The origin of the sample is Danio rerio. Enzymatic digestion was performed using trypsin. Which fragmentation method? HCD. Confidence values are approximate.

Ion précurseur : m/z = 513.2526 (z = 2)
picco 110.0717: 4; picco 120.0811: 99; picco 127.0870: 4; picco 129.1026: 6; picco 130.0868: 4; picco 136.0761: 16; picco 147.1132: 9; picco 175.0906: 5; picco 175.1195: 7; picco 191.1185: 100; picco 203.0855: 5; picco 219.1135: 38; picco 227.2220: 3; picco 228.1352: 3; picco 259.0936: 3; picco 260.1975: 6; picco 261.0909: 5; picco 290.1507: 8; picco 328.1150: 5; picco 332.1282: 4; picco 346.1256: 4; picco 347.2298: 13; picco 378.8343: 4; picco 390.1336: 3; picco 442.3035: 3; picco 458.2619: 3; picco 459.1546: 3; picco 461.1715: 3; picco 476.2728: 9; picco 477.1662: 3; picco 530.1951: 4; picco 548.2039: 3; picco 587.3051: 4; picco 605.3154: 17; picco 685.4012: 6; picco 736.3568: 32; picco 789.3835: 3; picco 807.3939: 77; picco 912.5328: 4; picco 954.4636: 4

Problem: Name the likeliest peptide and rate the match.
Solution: AFAMEESLK (0.99)

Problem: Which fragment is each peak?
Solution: y1 147.1132 | y2 260.1975 | y3 347.2298 | y4 476.2728 | y5 605.3154 | y6 736.3568 | y7 807.3939 | y8 954.4636 | b2 219.1135 | b3 290.1507 | y1-H2O 129.1026 | y1-NH3 130.0868 | y4-H2O 458.2619 | y5-H2O 587.3051 | y7-H2O 789.3835 | a2 191.1185 | int. AM-CO 175.0906 | int. AM 203.0855 | int. EE 259.0936 | int. ME 261.0909 | int. EES-H2O 328.1150 | int. AME 332.1282 | int. EES 346.1256 | int. MEE 390.1336 | int. AMEE 461.1715 | int. MEES 477.1662 | imm. F 120.0811

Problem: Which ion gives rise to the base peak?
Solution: m/z 191.1185, ion a2, the first 2 residues (AF), charge 1+, minus CO.

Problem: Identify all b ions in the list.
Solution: b2 and b3.